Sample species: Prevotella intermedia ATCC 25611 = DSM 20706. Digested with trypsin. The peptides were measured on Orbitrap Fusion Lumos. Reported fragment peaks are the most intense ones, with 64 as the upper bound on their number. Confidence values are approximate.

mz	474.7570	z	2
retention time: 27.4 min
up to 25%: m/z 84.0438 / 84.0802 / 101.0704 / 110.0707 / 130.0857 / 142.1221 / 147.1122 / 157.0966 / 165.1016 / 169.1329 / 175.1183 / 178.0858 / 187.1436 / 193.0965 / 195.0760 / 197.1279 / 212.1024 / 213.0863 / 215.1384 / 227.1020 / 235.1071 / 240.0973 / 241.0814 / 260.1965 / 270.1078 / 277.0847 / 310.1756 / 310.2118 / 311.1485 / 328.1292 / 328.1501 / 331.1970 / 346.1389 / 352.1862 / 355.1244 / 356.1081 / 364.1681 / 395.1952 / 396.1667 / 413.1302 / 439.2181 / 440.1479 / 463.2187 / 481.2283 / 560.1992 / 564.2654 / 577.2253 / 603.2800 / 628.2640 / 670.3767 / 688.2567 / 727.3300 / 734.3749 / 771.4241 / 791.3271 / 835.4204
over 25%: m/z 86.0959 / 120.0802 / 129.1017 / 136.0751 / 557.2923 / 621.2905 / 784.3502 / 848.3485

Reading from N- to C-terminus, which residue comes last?
Lysine, written K.

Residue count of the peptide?
Residues: 8.

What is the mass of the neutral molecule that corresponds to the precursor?
947.499 Da, from (m/z − 1.00728) × 2.

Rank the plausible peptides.
ITIPETM(+15.99)K (prob. 99%)

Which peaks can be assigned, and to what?
84.0438 [imm(E-H2O)] | 84.0802 [imm(K-NH3)] | 86.0959 [imm(L/I)] | 129.1017 [y1-H2O] | 130.0857 [y1-NH3] | 147.1122 [y1] | 187.1436 [a2] | 197.1279 [b2-H2O] | 215.1384 [b2] | 310.2118 [b3-H2O] | 311.1485 [y5^2] | 328.1501 [int PET] | 331.1970 [y3-CH4SO] | 395.1952 [y3] | 557.2923 [y5-CH4SO] | 603.2800 [y5-H2O] | 621.2905 [y5] | 670.3767 [y6-CH4SO] | 734.3749 [y6] | 771.4241 [y7-CH4SO] | 835.4204 [y7]

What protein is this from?
Uroporphyrinogen-III synthase (CTI18_02465, A0A2G8IA17), residues 79 to 86 (not unique: other genes encoding it, 6).

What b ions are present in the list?
b2.